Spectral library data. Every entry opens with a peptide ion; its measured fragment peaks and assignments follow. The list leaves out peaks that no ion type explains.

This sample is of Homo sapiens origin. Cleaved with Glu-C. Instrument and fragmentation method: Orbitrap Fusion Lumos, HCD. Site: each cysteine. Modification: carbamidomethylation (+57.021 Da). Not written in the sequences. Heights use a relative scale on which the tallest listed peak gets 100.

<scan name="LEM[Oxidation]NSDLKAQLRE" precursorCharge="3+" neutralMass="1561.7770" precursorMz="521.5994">
<peak_mz>102.055 130.050 148.061 215.139 225.122 243.134 304.162 372.723 417.246 429.265 464.145 530.294 545.305 578.803 587.316 616.342 628.834 660.834 693.355 716.349 725.354 744.437 857.522 972.546 1059.580 1173.620</peak_mz>
<int>26 34 82 71 17 38 10 25 14 47 12 17 31 11 37 100 55 98 39 32 59 29 17 10 13 10</int>
<ann>"E immonium" "y1-H2O" "y1" "a2" "b2-H2O" "b2" "y2" "y6^2+" "y3" "y7^2+" "int(M[Oxidation]NSD)" "y9^2+" "y4" "y10-NH3^2+" "y10^2+" "y5" "y11-CH4SO^2+" "y11^2+" "y12-CH4SO^2+" "y12-H2O^2+" "y12^2+" "y6" "y7" "y8" "y9" "y10"</ann>
</scan>
Est. probability: 0.99